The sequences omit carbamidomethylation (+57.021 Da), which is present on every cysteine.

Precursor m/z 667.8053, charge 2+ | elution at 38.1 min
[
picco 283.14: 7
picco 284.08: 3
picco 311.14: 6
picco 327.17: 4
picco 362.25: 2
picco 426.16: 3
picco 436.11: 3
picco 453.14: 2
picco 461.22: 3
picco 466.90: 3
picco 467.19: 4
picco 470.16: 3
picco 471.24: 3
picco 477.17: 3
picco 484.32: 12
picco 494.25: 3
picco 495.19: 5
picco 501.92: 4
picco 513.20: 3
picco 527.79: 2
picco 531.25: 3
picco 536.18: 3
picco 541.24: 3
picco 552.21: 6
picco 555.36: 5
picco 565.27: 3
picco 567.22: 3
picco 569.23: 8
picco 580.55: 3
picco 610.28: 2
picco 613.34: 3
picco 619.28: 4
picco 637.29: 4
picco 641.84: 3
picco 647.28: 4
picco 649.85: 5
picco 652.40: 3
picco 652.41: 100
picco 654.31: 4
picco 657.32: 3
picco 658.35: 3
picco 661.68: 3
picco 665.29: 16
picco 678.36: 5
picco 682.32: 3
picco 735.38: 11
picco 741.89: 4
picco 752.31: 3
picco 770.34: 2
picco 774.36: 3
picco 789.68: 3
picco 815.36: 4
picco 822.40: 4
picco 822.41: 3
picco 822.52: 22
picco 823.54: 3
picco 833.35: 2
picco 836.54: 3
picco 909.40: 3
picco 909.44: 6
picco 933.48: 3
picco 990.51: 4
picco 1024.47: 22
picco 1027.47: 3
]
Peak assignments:
283.14 a2
311.14 b2
426.16 b3
495.19 b4-H2O
513.20 b4
565.27 y4
678.36 y5
735.38 y6
770.34 b7
822.41 y7
909.44 y8
1024.47 y9
Proposed sequence: FYDSSGIEFNR
Estimated probability: 99%
Modified residues: none
Elemental formula: C60H83N15O20
Matched intensity: 20%
Species: Candidatus Lokiarchaeum
Order not fixed by the main ion series: F1-Y2, E8-R11

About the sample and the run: The biological source of the sample is Candidatus Lokiarchaeum ossiferum. Cleaved with trypsin. Measured on timsTOF HT.